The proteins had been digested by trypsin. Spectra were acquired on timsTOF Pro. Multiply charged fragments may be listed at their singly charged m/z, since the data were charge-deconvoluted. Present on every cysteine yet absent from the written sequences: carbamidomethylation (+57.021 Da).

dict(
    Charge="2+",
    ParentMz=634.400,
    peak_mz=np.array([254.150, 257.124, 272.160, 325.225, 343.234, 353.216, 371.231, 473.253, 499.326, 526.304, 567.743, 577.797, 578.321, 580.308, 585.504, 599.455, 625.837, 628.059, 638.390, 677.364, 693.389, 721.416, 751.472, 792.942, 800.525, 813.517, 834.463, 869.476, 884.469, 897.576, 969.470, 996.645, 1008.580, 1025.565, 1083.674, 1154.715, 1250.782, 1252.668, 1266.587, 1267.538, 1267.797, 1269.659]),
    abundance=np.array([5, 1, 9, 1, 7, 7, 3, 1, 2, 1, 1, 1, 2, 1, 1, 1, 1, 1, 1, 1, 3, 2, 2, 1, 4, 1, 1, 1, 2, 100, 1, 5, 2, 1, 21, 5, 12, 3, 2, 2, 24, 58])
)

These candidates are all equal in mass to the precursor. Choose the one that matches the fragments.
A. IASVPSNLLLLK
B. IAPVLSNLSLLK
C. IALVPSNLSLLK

A
A count of matched b and y ions gives 8 for A, 2 for B and 2 for C.

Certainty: 0.99
Annotation:
m/z 254.150: b_3-18
m/z 272.160: b_3
m/z 343.234: a_4
m/z 353.216: b_4-18
m/z 371.231: b_4
m/z 599.455: y_5
m/z 638.390: internal PSNLLL
m/z 800.525: y_7
m/z 897.576: y_8
m/z 996.645: y_9
m/z 1083.674: y_10
m/z 1154.715: y_11
m/z 1267.797: parent